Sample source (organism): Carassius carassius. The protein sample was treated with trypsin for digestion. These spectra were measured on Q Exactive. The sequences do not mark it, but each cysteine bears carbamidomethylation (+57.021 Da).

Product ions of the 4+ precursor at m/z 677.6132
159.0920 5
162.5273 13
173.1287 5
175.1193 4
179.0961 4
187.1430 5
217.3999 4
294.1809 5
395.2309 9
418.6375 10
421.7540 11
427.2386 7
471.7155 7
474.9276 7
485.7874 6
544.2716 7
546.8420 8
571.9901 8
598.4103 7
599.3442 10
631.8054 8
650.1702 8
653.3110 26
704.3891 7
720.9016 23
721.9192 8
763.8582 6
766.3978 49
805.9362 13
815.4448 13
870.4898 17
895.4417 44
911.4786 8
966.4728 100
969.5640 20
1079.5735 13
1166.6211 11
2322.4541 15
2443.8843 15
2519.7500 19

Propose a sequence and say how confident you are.
NRKPNFLVVEKDTSIAEIEETFK
Match confidence: near certain, 99%

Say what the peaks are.
| m/z | ion |
|---|---|
| 294.1809 | y2 |
| 395.2309 | y3 |
| 653.3110 | y5 |
| 766.3978 | y6 |
| 895.4417 | y7 |
| 966.4728 | y8 |
| 1079.5735 | y9 |
| 870.4898 | b7 |
| 969.5640 | b8 |
| 599.3442 | b10 2+ |
| 720.9016 | b12 2+ |
| 427.2386 | b7-NH3 2+ |
| 805.9362 | b14-H2O 2+ |